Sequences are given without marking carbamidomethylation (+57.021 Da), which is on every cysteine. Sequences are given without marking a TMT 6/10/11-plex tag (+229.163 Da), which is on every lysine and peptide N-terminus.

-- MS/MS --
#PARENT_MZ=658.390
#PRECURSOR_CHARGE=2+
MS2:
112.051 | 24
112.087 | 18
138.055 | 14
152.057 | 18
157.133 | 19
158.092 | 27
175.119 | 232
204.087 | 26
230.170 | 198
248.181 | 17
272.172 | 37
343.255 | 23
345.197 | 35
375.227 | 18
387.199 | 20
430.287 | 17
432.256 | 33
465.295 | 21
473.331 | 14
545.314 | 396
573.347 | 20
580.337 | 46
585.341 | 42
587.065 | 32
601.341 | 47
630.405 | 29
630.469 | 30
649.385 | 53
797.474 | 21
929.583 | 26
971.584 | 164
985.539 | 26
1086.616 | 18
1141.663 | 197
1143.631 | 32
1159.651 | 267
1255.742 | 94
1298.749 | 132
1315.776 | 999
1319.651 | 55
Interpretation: DLKNPDR
Reliability: possible, 50%
Observed mass: 1314.765 Da
Identified fragments: 1315.78 precursor, 175.12 y1, 230.17 whole tag, 1141.66 b6, 971.58 y6, 649.39 precursor-18(2+), 345.20 b1, 158.09 y1-17, 929.58 b4, 465.30 b4(2+), 387.20 y3, 112.09 imm(R-17), 430.29 a2

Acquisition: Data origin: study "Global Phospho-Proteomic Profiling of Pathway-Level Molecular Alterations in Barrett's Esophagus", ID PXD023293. The sample was taken from Homo sapiens. The sample: material: esophageal biopsy; multiplexed: Barrett's esophagus, paired adjacent normal and non-Barrett's control biopsies. Digest: trypsin. The measurements were made on Q Exactive HF-X. Fragment peaks have been charge-reduced to 1+ wherever their charge could be determined.